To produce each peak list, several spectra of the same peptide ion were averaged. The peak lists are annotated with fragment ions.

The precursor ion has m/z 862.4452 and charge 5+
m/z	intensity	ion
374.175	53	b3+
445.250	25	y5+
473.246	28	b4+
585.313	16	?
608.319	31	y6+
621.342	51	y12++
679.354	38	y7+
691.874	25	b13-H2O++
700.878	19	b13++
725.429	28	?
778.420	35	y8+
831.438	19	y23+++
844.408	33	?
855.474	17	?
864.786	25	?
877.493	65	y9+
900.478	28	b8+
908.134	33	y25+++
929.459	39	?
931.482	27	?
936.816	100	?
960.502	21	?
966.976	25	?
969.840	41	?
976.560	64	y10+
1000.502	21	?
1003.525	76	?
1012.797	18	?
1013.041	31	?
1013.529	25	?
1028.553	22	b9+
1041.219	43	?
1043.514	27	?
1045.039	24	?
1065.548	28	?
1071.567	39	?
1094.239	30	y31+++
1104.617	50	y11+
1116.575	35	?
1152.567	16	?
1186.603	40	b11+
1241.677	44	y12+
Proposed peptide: MELVLKDAQSALTVSETTFGRDFN(deam)EALVHQVVVAYAAGAR
Conf.: 90%
Mods: deamidation on N24 | Chemical formula: C190H303N51O61S | Monoisotopic mass: 4307.1896 Da | Bonds covered: 16 of 39 | Protein: Large ribosomal subunit protein uL4 (rplD, P60723) | Residues: 1-40 | Taxon: Escherichia coli

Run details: Source organism: Escherichia coli. Frag. method: HCD.